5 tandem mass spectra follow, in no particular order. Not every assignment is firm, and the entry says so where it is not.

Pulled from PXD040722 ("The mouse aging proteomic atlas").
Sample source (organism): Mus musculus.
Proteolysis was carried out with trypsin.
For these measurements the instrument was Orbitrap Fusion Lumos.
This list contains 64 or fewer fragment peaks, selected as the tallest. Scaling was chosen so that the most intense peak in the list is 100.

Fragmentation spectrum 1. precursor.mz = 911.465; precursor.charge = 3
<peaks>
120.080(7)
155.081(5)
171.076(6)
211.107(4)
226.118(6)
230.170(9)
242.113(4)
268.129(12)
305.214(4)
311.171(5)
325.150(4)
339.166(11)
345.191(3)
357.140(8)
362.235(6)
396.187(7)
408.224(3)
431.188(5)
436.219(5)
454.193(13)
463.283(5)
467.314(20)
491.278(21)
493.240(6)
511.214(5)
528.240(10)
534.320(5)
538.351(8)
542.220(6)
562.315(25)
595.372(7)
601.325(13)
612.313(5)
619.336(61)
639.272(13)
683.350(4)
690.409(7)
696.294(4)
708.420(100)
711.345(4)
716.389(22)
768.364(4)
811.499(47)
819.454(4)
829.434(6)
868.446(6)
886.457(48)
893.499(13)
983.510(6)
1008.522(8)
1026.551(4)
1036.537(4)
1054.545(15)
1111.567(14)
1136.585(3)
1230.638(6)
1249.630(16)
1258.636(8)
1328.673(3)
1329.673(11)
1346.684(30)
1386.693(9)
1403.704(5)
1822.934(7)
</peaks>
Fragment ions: no assignments
Top hit: unknown

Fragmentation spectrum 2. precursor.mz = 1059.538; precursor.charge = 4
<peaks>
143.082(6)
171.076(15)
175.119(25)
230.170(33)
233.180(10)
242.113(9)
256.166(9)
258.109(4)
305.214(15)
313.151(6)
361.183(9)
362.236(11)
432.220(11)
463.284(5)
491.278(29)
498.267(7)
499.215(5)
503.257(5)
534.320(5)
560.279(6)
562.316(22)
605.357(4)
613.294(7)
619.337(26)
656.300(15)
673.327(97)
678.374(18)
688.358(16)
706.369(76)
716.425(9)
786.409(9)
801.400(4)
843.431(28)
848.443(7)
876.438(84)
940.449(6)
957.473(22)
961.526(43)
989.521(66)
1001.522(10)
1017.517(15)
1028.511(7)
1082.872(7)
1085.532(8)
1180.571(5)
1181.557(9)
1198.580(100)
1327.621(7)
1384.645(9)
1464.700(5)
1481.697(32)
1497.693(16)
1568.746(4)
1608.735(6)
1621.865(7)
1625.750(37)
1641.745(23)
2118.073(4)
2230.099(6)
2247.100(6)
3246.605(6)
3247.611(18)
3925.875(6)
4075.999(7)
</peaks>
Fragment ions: 175.119: y1; 361.183: y3; 432.220: y4; 503.257: y5; 560.279: y6; 673.327: y7; 786.409: y8; 843.431: y9; 957.473: y10; 1028.511: y11; 1085.532: y12; 1198.580: y13; 1327.621: y14; 1384.645: y15; 1497.693: y16; 1641.745: y18; 3246.605: y28; 1082.872: y28^3; 362.236: b1; 491.278: b2; 562.316: b3; 619.337: b4; 706.369: b5; 876.438: b7; 989.521: b8; 656.300: y7-NH3; 940.449: y10-NH3; 1180.571: y13-H2O; 1181.557: y13-NH3; 688.358: b5-H2O; 801.400: b6-H2O; 463.284: a2; 534.320: a3; 678.374: a5; 848.443: a7; 961.526: a8; 2118.073: precursor^2; 143.082: internal AA; 171.076: internal P(ox)G; 242.113: internal P(ox)GA; 258.109: internal EAG; 313.151: internal P(ox)GAA; 499.215: internal P(ox)GAAGE; 605.357: internal DGK(tmtpro); 716.425: internal PK(tmtpro)GE; 305.214: cleaved tag; 3247.611: y28 iso1
Top hit: (tmtpro)-GEAGSP(ox)GIP(ox)GPK(tmtpro)GEDGK(tmtpro)DGSP(ox)GEP(ox)GANGLP(ox)GAAGER
Confidence: tentative, 55%
Close rivals: (tmtpro)-GEAGSP(ox)GIP(ox)GP(ox)K(tmtpro)GEDGK(tmtpro)DGSPGEP(ox)GANGLP(ox)GAAGER [doubtful, 15%]
Same sequence; the site is what is uncertain.

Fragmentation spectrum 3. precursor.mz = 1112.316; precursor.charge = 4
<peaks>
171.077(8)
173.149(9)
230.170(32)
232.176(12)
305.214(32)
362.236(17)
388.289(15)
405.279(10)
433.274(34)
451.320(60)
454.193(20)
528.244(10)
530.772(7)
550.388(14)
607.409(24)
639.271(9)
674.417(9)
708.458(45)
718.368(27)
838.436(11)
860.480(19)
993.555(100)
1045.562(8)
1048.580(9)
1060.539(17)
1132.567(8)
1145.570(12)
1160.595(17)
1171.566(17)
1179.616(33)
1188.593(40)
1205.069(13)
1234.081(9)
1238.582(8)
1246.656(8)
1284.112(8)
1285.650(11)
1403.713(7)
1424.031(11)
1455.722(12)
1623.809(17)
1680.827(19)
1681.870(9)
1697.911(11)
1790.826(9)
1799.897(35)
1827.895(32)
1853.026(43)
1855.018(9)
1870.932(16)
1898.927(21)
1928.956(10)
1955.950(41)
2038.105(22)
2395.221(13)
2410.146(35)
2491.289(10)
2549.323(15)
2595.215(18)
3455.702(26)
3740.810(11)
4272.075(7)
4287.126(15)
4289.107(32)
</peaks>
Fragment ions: 451.320: y1; 550.388: y2; 607.409: y3; 708.458: y4; 993.555: y7; 1179.616: y9; 1853.026: y13; 2038.105: y15; 2491.289: y20; 362.236: b1; 433.274: b2; 718.368: b5; 1060.539: b8; 530.772: b8^2; 1188.593: b10; 1285.650: b11; 1455.722: b13; 1623.809: b15; 1680.827: b16; 1827.895: b17; 1898.927: b18; 1955.950: b19; 1205.069: b24^2; 1403.713: y24-NH3^2; 1171.566: b10-NH3; 405.279: a2; 1160.595: a10; 1799.897: a17; 1870.932: a18; 171.077: internal P(ox)G; 454.193: internal PP(ox)GAD; 674.417: internal P(ox)GAK(tmtpro); 860.480: internal P(ox)GAK(tmtpro)GE; 305.214: cleaved tag
Top hit: (tmtpro)-GAP(ox)GDRGEAGPP(ox)GPAGFAGPP(ox)GADGQP(ox)GAK(tmtpro)GEP(ox)GDTGVK(tmtpro)
Confidence: leaning, 70%

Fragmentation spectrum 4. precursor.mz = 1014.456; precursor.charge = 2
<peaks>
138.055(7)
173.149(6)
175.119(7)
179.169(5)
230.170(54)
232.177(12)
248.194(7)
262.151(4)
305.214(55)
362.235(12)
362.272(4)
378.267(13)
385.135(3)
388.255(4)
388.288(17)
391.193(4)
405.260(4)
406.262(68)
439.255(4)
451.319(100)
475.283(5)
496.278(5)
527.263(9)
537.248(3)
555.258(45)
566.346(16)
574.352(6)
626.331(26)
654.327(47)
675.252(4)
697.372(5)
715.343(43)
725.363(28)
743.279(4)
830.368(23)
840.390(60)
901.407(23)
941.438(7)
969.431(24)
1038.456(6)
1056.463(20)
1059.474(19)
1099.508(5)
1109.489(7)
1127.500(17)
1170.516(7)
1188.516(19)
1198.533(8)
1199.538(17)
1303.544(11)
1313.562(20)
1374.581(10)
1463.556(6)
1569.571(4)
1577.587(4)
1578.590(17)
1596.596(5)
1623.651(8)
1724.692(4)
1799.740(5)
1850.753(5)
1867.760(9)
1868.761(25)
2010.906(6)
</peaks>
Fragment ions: 451.319: y1; 566.346: y2; 715.343: y3; 830.368: y4; 901.407: y5; 1059.474: y7; 1188.516: y8; 1303.544: y9; 1374.581: y10; 406.262: b1; 555.258: b2; 654.327: b3; 725.363: b4; 840.390: b5; 969.431: b6; 1056.463: b7; 1127.500: b8; 1198.533: b9; 1313.562: b10; 1577.587: b12; 1170.516: y8-H2O; 537.248: b2-H2O; 1038.456: b7-H2O; 1109.489: b8-H2O; 378.267: a1; 527.263: a2; 626.331: a3; 697.372: a4; 941.438: a6; 1099.508: a8; 305.214: cleaved tag
Top hit: [+304.2071]-TC[+45.9877]VADESAAN[+0.9840]C[+45.9877]DK[+304.2071]
Confidence: fairly confident, 90%

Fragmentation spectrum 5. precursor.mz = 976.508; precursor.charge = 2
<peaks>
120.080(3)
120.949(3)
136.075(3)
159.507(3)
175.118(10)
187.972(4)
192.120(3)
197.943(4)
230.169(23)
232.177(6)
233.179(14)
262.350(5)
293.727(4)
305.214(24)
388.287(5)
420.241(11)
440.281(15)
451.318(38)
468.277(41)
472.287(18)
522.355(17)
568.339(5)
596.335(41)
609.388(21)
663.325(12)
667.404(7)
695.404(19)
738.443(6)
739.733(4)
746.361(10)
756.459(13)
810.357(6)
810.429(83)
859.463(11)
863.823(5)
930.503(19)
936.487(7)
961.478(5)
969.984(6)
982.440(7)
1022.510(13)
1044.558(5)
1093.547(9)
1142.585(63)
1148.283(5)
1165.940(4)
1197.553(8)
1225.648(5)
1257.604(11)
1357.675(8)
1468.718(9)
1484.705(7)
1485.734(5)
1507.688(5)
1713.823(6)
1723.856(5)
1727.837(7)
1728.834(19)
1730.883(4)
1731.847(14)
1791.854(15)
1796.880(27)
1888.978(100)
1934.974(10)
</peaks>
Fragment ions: 451.318: y1; 522.355: y2; 609.388: y3; 756.459: y4; 859.463: y5; 930.503: y6; 1142.585: y8; 1257.604: y9; 468.277: b1; 596.335: b2; 695.404: b3; 810.429: b4; 1022.510: b6; 1093.547: b7; 738.443: y4-H2O; 440.281: a1; 568.339: a2; 667.404: a3; 120.080: F immonium; 136.075: Y immonium; 305.214: cleaved tag
Top hit: [+304.2071]-YQVDPDACFSAK[+304.2071]
Confidence: fairly confident, 90%